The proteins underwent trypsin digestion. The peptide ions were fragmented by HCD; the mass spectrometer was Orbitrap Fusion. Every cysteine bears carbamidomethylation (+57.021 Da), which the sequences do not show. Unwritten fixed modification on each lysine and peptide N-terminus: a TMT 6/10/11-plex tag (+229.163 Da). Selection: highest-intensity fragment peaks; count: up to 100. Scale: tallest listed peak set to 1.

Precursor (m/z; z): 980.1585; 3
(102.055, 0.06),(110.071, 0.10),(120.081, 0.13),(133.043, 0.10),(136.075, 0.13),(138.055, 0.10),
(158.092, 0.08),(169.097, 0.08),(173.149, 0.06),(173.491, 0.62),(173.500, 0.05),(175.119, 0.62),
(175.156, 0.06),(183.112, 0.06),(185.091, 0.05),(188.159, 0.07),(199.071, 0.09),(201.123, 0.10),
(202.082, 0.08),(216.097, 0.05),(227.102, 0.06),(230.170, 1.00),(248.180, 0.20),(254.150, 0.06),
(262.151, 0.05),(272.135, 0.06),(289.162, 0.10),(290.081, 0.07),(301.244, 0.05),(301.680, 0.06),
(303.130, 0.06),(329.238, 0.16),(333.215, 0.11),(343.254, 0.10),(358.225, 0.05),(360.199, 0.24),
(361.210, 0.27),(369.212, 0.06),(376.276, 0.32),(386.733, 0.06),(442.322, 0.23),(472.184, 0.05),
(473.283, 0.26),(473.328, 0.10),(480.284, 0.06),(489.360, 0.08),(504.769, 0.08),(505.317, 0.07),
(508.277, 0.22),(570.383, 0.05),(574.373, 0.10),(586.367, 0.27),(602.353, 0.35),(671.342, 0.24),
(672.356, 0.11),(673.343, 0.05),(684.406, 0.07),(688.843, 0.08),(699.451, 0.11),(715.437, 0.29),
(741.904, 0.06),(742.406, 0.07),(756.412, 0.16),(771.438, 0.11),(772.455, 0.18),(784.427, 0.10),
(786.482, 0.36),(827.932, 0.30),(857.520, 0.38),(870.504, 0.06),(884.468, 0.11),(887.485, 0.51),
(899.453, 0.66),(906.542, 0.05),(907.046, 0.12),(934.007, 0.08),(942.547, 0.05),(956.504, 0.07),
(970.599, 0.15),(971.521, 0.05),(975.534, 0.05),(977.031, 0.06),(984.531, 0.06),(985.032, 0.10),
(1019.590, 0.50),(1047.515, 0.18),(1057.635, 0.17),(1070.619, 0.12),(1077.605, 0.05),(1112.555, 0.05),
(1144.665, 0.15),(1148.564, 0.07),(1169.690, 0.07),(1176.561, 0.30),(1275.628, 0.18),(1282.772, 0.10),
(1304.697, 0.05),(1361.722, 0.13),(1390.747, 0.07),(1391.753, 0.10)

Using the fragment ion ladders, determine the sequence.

The uncharged mass of the precursor at m/z 980.1585 (3+) is 2937.454 Da.

Here is the y series, read from the C-terminus and starting from water plus a proton (19.018):
y1 175.119: +156.101 = R
y2 289.162: +114.043 = N
y3 360.199: +71.037 = A
y4 473.283: +113.084 = L/I
y5 586.367: +113.084 = L/I
y6 699.451: +113.084 = L/I
y7 786.482: +87.031 = S
y8 857.520: +71.038 = A
y9 970.599: +113.079 = L/I
y10 1057.635: +87.036 = S
y11 1144.665: +87.030 = S
y12 1304.697: +160.032 = C(+57.02)
y13 1361.722: +57.025 = G
From the end of the y ladder to the whole peptide (MH+): 1576.74 = a gap that this step does not resolve

Stepping through the b ions from the N-terminus, beginning from a proton (1.007):
b1 329.238: +328.231 = V with the terminal +229.16
b2 442.322: +113.084 = L/I
b3 602.353: +160.031 = C(+57.02)
b4 715.437: +113.084 = L/I
b5 772.455: +57.018 = G
b6 887.485: +115.030 = D
b7 1047.515: +160.030 = C(+57.02)
b8 1176.561: +129.046 = E
b9 1275.628: +99.067 = V

b 1275.628 plus y 1361.722 differs from the neutral mass plus two protons by 302.12 = a gap that this step does not resolve

That gives VLCLGDCEV{302.12}GCSSLASLLLANR; these steps do not settle the rest. Leu and Ile weigh the same, so both are written L.

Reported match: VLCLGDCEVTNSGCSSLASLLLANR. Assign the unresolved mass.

302.12: TNS, 302.123 by calculation
Total: 2937.456 Da calculated, 2937.454 Da from the precursor.

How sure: 99%
Fragment matches:
  102.055 imm. E
  133.043 imm. C(cam)
  158.092 y1-NH3
  175.119 y1
  230.170 cleaved tag
  272.135 y2-NH3
  289.162 y2
  301.244 a1
  303.130 int(TNS)
  329.238 b1
  360.199 y3
  442.322 b2
  473.283 y4
  586.367 y5
  602.353 b3
  672.356 y13-H2O^2
  699.451 y6
  715.437 b4
  772.455 b5
  786.482 y7
  857.520 y8
  887.485 b6
  970.599 y9
  1047.515 b7
  1057.635 y10
  1144.665 y11
  1148.564 a8
  1176.561 b8
  1275.628 b9
  1304.697 y12
  1361.722 y13